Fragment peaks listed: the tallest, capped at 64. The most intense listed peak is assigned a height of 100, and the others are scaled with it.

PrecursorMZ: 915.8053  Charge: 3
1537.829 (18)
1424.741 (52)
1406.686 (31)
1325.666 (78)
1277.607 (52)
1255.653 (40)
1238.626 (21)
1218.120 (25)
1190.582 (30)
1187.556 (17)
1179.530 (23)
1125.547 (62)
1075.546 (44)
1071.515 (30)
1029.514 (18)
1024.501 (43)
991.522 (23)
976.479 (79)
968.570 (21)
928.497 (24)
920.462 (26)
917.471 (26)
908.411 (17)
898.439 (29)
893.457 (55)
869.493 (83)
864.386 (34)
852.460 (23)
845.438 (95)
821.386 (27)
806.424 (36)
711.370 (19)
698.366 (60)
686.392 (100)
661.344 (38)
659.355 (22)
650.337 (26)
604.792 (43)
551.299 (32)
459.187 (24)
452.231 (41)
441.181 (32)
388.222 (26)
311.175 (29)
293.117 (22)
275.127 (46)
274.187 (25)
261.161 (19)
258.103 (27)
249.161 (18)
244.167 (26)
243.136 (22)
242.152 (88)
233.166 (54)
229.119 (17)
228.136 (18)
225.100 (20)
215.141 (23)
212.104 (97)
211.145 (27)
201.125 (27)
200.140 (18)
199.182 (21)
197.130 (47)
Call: VPNPTYGDLNHLVSLTMSGVTTC[Carbamidomethyl]LR
Match confidence: 90%
PTMs: carbamidomethylation on C23 | Monoisotopic mass: 2744.3626 Da | Precursor mass error: +11.5 ppm | Explained intensity: 28% | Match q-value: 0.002
Fragment matches: b_2 at 197.130 | b_3 at 311.175 | b_11^2 at 604.792 | y_5 at 650.337 | b_12^2 at 661.344 | y_7 at 806.424 | b_16-H2O^2 at 852.460 | y_8 at 893.457 | y_9 at 1024.501 | b_10 at 1071.515 | y_10 at 1125.547 | b_11-H2O at 1190.582 | y_22^2 at 1218.120 | y_11 at 1238.626 | y_12 at 1325.666 | y_13 at 1424.741 | y_14 at 1537.829

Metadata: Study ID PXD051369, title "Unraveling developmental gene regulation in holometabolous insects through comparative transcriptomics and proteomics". This sample is of Bombyx mori origin. Sample conditions: material: whole animal; time: egg, freshly laid (white); stage: egg. Cleaved with trypsin. Fragmentation was carried out by HCD, with Orbitrap Exploris 480 as the instrument.